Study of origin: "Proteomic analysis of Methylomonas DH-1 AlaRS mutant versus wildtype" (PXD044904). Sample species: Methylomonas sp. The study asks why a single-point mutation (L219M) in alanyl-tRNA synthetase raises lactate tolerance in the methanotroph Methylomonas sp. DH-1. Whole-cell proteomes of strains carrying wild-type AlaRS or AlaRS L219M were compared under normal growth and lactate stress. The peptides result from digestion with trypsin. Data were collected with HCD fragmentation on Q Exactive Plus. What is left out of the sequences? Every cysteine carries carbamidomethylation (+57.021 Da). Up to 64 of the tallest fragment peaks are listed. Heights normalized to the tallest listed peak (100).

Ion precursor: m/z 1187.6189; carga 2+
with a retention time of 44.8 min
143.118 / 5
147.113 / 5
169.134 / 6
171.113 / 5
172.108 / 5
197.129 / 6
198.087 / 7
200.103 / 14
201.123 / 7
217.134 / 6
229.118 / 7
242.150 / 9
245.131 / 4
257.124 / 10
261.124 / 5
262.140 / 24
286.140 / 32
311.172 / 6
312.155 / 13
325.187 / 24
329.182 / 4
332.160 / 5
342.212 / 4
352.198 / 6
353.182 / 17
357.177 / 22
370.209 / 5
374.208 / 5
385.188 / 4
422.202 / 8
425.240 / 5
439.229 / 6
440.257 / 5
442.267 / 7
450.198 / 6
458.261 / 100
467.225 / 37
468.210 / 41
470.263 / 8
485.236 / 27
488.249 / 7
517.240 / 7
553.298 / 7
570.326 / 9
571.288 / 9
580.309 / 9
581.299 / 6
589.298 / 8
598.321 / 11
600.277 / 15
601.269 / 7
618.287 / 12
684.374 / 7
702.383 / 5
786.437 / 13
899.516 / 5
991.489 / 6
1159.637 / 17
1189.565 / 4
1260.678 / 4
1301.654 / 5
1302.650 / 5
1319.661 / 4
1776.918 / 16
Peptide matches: {"QAGLDIPFSANTPYINTIPVDK": 0.99}
Share of listed intensity explained: 81%
Bonds covered: 12 of 21
From protein: Pyruvate dehydrogenase E1 component (aceE, A0A291IPE1)
Protein positions: 50-71
Observed mass: 2373.223 Da
Residues whose order the peaks leave open: Q1-A2, P7-N11, P13-Y14, N16-I18, P19-V20
Identified fragments: y1+ = 147.113 | y2+ = 262.140 | y4+ = 458.261 | y7+ = 786.437 | y8+ = 899.516 | y10+ = 1159.637 | y11+ = 1260.678 | y16+ = 1776.918 | b2+ = 200.103 | b3+ = 257.124 | b4+ = 370.209 | b5+ = 485.236 | b6+ = 598.321 | b4-H2O+ = 352.198 | b4-NH3+ = 353.182 | b5-H2O+ = 467.225 | b5-NH3+ = 468.210 | b6-H2O+ = 580.309 | b6-NH3+ = 581.299 | a2+ = 172.108 | a4+ = 342.212 | a6+ = 570.326 | GL-CO internal = 143.118 | PV-CO internal = 169.134 | GL internal = 171.113 | PV internal = 197.129 | LD-CO internal = 201.123 | PF-CO internal = 217.134 | LD internal = 229.118 | AGL internal = 242.150 | PF internal = 245.131 | PY internal = 261.124 | GLD internal = 286.140 | INT-H2O internal = 311.172 | PVD internal = 312.155 | INT internal = 329.182 | PFS internal = 332.160 | AGLD internal = 357.177 | PYI internal = 374.208 | IPVD internal = 425.240 | INTI internal = 442.267 | PYIN internal = 488.249 | PFSAN internal = 517.240 | PYINT internal = 589.298 | PFSANT internal = 618.287 | PYINTI internal = 702.383